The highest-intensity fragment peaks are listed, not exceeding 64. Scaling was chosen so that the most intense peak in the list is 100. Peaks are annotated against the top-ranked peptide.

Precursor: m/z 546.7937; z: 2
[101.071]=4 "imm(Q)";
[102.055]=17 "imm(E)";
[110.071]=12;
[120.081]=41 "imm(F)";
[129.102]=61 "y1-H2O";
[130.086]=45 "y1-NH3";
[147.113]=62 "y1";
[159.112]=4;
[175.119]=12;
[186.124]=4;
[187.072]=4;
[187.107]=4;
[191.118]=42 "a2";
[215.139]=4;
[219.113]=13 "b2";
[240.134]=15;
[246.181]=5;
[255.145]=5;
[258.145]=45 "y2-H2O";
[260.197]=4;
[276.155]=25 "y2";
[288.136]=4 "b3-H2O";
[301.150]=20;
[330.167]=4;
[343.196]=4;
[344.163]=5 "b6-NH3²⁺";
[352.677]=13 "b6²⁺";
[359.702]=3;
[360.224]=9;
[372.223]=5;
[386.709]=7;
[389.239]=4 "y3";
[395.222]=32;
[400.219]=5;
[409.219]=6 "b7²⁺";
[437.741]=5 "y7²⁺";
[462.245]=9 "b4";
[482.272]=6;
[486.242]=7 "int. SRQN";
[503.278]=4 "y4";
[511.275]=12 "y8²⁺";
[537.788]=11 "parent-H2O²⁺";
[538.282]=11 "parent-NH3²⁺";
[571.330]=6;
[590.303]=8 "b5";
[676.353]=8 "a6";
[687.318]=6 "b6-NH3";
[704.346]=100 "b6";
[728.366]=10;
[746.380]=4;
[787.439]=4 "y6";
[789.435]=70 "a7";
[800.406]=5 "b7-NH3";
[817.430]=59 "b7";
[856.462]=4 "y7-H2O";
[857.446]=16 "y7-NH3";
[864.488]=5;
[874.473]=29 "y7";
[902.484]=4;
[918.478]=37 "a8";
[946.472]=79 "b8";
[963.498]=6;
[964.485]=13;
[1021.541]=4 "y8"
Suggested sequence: AFSRQNIEK
Assignment confidence: very high
Mods: none
Chemical formula: C47H77N15O15
Theoretical neutral mass: 1091.5724 Da
Cleavages seen: 8 of 8
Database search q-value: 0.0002
Source protein: Caveolae-associated protein 2 (CAVIN2, O95810)
Residues whose order the peaks leave open: none

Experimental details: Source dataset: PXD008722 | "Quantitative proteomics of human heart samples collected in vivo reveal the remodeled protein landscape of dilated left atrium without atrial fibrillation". The sample material stems from Homo sapiens. Enzyme: trypsin. Fragmentation: HCD; instrument: Q Exactive.